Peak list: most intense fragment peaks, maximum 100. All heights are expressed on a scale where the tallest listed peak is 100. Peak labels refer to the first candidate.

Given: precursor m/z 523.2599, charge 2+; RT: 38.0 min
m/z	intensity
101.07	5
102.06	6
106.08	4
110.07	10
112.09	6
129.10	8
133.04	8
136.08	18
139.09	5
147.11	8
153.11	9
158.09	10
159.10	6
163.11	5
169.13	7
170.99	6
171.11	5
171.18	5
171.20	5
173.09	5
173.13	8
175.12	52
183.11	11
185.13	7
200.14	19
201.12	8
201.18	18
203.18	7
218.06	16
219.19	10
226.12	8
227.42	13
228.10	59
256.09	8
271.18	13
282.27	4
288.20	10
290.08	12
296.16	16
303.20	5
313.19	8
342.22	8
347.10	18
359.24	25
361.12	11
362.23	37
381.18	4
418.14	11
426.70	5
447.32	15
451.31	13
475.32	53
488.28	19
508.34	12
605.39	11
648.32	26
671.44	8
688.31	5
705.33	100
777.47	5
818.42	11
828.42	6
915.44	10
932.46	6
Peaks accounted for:
175.12 → y1
288.20 → y2
359.24 → y3
488.28 → y4
648.32 → y5
705.33 → y6
818.42 → y7
932.46 → y8
228.10 → b2
158.09 → y1-NH3
271.18 → y2-NH3
342.22 → y3-NH3
688.31 → y6-NH3
915.44 → y8-NH3
381.18 → b4-NH3
313.19 → a3
171.11 → internal LG
185.13 → internal AL
218.06 → internal GC[Carbamidomethyl]
290.08 → internal C[Carbamidomethyl]E
347.10 → internal GC[Carbamidomethyl]E
361.12 → internal C[Carbamidomethyl]EA
418.14 → internal GC[Carbamidomethyl]EA
102.06 → immonium E
112.09 → immonium R-NH3
133.04 → immonium C(cam)
Candidates:
* [Acetyl]-ANLGC[Carbamidomethyl]EALR, probability 99%
Calculated mass: 1044.5022 Da; Intensity explained: 54%; Bond coverage: 8 of 8; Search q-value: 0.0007; Order not fixed by the main ion series: none

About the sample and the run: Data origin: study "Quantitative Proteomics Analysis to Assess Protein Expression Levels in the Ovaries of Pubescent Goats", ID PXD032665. The sample was prepared from Capra hircus. The sample was digested using trypsin. The data come from Q Exactive HF.